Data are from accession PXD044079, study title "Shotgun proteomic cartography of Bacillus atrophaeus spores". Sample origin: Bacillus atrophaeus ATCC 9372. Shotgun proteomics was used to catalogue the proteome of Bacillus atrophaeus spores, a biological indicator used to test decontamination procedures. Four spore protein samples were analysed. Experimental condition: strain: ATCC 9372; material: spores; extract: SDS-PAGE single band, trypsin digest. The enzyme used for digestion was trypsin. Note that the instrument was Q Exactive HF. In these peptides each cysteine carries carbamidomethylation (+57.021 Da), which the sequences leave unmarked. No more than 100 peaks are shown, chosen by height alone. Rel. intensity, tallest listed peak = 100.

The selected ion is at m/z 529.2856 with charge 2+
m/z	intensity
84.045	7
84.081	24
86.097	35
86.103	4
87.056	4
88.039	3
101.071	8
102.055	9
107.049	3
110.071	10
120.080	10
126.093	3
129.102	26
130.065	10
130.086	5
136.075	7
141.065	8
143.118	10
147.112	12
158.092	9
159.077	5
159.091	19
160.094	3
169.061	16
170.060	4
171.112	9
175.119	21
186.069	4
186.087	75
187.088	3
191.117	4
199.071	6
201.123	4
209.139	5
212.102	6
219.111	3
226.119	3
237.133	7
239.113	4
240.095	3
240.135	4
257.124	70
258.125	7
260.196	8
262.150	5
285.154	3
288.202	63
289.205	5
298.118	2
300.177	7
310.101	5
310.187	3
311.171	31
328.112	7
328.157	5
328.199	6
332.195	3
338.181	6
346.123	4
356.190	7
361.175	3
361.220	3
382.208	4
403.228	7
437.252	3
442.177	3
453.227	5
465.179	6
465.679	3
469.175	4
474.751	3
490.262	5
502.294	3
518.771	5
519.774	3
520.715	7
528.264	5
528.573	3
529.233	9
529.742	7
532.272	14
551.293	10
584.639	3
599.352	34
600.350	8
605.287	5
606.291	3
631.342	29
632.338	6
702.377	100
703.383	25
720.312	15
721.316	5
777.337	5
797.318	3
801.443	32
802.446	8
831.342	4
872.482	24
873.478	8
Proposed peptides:
- ANAVAVEDLR (firm)
Mods: none | Elemental formula: C44H76N14O16 | Calculated monoisotopic mass: 1056.5564 Da | Error: +0.3 ppm | Intensity explained: 57% | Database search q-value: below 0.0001 | Protein match: Isoleucine--tRNA ligase (ileS, A0ABM5LW45) | Position in protein: 665-674 | Protein's organism: Bacillus atrophaeus | Residues the ladder does not order: A1-N2
Fragment assignments:
175.119	y1
288.202	y2
403.228	y3
532.272	y4
631.342	y5
702.377	y6
801.443	y7
872.482	y8
186.087	b2
257.124	b3
356.190	b4
169.061	b2-NH3
239.113	b3-H2O
240.095	b3-NH3
338.181	b4-H2O
158.092	a2
328.199	a4
143.118	int(AV-CO)
171.112	int(AV)
285.154	int(NAV)
84.045	immonium E-H2O
86.097	immonium L/I
87.056	immonium N
88.039	immonium D
102.055	immonium E
187.088	b2 isotope
258.125	b3 isotope
289.205	y2 isotope
703.383	y6 isotope
802.446	y7 isotope
873.478	y8 isotope
Probable second peptide in the scan: HVTVNWQDDEVSR, charge 3, m/z 528.92; its peaks: b2 237.133, y2 262.150, y3 361.220, b4 437.252, y4 490.262, b5 551.293, y5 605.287, y6 720.312